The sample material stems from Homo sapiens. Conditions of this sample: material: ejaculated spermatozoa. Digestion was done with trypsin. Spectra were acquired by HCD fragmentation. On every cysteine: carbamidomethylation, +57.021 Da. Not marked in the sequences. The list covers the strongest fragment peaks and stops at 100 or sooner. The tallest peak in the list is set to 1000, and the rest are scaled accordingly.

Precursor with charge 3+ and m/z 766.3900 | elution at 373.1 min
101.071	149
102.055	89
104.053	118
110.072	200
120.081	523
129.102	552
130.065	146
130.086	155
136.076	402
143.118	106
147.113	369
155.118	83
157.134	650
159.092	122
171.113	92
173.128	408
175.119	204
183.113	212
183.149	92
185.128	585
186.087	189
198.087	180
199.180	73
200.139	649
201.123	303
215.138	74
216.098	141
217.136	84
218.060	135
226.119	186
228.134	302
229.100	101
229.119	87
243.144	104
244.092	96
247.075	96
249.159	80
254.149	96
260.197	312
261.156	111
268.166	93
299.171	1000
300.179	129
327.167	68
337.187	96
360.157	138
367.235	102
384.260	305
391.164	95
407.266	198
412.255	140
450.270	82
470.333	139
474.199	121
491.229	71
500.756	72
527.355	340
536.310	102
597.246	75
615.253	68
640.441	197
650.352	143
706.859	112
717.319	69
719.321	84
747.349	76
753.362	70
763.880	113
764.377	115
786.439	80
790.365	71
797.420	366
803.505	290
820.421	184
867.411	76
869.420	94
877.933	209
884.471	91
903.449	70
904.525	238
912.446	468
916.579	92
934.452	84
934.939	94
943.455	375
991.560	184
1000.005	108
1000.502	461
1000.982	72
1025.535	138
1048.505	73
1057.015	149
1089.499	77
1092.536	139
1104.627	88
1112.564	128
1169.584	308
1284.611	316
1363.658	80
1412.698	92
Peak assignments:
147.113: y1 +K
260.197: y2 +L
407.266: y3 +F
536.310: y4 +E
650.352: y5 +N
797.420: y6 +F
912.446: y7 +D
1025.535: y8 +I
1112.564: y9 +S
1169.584: y10 +G
1284.611: y11 +D
1412.698: y12 +K
706.859: y12 2+
763.880: y13 2+ +N
820.421: y14 2+ +L
877.933: y15 2+ +D
943.455: y16 2+ +M
1000.005: y17 2+ +I
1057.015: y18 2+ +N
1092.536: y19 2+ +A
185.128: b2 +LA
299.171: b3 +N
412.255: b4 +I
129.102: y1-H2O
130.086: y1-NH3
869.420: y15-NH3 2+
934.452: y16-H2O 2+
934.939: y16-NH3 2+
1048.505: y18-NH3 2+
157.134: a2
384.260: a4
173.128: int SI-CO
183.113: int SI-H2O
186.087: int AN
200.139: int NI-CO
201.123: int SI
216.098: int NE-CO
228.134: int NI
229.119: int DL
243.144: int NK
244.092: int NE
247.075: int MD
360.157: int IMD
391.164: int FNE
474.199: int NIMD
102.055: E immonium
104.053: M immonium
120.081: F immonium
764.377: y13 2+ isotope
Putative IDs:
#1 LANIMDLNKDGSIDFNEFLK - 99%
Mods: none | Molecular formula: C102H161N25O33S | Calculated monoisotopic mass: 2296.1409 Da | Mass error: +3.1 ppm | Matched intensity: 65% | Backbone bonds with an ion: 19 of 19 | From protein: Serine/threonine-protein phosphatase with EF-hands 1 (PPEF1, O14829) | Position in protein: 614-633 | Residues whose order the peaks leave open: none